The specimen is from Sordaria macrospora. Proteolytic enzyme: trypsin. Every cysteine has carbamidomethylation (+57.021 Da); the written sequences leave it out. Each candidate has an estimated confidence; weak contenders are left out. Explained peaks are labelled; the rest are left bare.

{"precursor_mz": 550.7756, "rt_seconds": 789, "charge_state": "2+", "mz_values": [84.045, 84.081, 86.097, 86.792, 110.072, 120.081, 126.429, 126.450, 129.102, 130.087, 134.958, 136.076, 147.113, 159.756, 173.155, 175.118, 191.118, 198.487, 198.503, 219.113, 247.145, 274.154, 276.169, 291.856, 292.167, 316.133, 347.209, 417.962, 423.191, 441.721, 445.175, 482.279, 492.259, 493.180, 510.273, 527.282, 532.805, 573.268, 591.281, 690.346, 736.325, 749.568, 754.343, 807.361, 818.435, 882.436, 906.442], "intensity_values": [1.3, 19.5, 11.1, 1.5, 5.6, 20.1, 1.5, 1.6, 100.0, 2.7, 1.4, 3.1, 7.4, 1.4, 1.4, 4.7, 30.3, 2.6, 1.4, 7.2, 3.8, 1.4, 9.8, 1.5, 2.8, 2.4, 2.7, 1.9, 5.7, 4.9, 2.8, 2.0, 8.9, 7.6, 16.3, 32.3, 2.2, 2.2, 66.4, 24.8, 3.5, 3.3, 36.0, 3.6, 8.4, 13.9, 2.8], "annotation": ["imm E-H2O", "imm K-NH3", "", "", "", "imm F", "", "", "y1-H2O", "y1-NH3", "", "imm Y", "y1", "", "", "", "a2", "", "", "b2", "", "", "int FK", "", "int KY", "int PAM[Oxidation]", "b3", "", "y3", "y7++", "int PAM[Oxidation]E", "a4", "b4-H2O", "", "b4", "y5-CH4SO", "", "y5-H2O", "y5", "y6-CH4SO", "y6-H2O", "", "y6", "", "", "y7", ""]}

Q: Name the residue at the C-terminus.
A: The residue is lysine (K).

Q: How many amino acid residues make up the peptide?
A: 9 residues.

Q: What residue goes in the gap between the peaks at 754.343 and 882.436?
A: It works out to 128.093, which fits lysine (K) (residue mass 128.095).

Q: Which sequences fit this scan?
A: AFKYPAM[Oxidation]EK 99%